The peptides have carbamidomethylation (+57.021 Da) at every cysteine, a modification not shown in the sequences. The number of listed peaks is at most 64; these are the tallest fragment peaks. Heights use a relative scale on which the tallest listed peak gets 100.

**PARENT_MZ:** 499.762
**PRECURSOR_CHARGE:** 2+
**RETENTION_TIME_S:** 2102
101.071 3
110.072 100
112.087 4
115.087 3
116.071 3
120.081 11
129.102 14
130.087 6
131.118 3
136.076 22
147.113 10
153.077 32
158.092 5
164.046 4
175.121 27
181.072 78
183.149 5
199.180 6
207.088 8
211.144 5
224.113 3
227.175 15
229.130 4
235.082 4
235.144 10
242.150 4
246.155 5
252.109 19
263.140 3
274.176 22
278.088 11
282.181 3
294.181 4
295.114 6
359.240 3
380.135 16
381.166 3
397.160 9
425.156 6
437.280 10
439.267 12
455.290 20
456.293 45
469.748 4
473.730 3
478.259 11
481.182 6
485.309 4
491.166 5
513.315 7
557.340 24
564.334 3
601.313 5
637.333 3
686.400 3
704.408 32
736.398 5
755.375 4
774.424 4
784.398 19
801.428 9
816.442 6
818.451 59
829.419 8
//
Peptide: (+43.01)-HNFTPLAR
Estimated confidence: confident
PTMs: carbamylation on the N-terminus | Chemical formula: C44H67N15O12 | Explained intensity: 60% | Backbone bonds with an ion: 7 of 7 | Taxon: Homo sapiens | Precursor neutral mass: 997.509 Da | Stretches of unproven order: none
Explained peaks: 110.07 H immonium, 112.09 R-NH3 immonium, 120.08 F immonium, 153.08 a1, 158.09 y1-NH3, 175.12 y1, 181.07 b1, 183.15 int(PL-CO), 211.14 int(PL), 229.13 y2-NH3, 246.16 y2, 278.09 b2-NH3, 282.18 int(PLA), 295.11 b2, 359.24 y3, 425.16 b3-NH3, 439.27 y4-NH3, 456.29 y4, 557.34 y5, 686.40 y6-H2O, 704.41 y6, 801.43 y7-NH3, 818.45 y7

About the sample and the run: Species sampled: Homo sapiens. Experimental condition: material: liver tissue; method: LC-MS/MS, Q Exactive HF. For digestion, trypsin was used. The experiment used HCD for fragmentation.